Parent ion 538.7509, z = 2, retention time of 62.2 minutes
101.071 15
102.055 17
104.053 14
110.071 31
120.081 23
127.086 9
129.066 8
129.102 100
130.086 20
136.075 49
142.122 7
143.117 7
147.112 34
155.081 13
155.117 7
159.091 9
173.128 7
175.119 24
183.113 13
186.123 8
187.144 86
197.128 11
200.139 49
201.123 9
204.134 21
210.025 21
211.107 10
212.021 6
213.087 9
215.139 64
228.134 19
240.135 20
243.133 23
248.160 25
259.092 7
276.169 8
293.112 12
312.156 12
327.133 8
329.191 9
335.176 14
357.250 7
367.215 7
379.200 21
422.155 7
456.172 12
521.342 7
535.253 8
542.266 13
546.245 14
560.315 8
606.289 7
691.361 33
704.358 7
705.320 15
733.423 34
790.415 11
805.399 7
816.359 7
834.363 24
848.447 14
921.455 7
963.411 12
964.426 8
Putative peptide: LEEYYMTK, high
Elemental formula: C49H73N9O16S
Theoretical neutral mass: 1075.4896 Da
Error: -2.2 ppm
Backbone bonds with an ion: 7 of 7
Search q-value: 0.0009
Stretches of unproven order: none
What each peak is: Imm-E 102.06, Imm-M 104.05, y1-H2O 129.10, y1-NH3 130.09, Imm-Y 136.08, y1 147.11, a2 215.14, b2 243.13, y2 248.16, y3 379.20, internal-EEY 422.16, internal-EYY 456.17, y4 542.27, y5 705.32, y6-H2O 816.36, y6 834.36, y7 963.41

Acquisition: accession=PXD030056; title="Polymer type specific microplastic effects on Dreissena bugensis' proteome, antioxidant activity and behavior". The sample material stems from Dreissena rostriformis bugensis. Sample conditions: material: digestive gland. The protease here was trypsin. MS used: Q Exactive HF-X.